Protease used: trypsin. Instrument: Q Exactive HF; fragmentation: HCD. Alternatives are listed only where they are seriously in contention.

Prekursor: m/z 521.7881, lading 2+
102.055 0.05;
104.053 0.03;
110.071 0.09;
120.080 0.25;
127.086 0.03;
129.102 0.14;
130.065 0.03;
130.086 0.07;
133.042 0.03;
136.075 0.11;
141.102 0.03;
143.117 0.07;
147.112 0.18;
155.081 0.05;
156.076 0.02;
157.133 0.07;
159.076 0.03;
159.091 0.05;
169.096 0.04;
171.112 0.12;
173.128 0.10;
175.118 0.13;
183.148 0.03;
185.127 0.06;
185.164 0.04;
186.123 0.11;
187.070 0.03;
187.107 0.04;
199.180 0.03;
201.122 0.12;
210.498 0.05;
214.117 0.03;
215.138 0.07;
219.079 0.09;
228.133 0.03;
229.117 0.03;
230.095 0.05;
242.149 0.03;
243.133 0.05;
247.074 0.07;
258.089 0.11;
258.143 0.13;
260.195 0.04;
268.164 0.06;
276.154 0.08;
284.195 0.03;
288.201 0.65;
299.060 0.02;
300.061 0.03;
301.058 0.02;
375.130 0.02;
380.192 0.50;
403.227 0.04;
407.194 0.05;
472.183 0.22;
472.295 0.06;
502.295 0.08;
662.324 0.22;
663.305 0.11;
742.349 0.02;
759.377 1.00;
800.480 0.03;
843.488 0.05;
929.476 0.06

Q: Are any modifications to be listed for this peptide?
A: Yes. The peptide carries the following: carbamidomethylation on C5.

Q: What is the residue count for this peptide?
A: It contains 9 residues.

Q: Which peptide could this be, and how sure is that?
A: LGIPC(+57.02)VDIR (prob. 0.99)

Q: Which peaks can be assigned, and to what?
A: {"immonium C(cam)": 133.04, "a2": 143.12, "b2": 171.11, "y1": 175.12, "int DI-CO": 201.12, "int DI": 229.12, "int PC(+57.02)-CO": 230.10, "int PC(+57.02)": 258.09, "int GIP": 268.16, "b3": 284.20, "y2": 288.20, "int C(+57.02)VD": 375.13, "y6++": 380.19, "y3": 403.23, "int PC(+57.02)VD": 472.18, "y4": 502.30, "y5": 662.32, "y6-NH3": 742.35, "y6": 759.38, "y8": 929.48}

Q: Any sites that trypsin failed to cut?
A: No.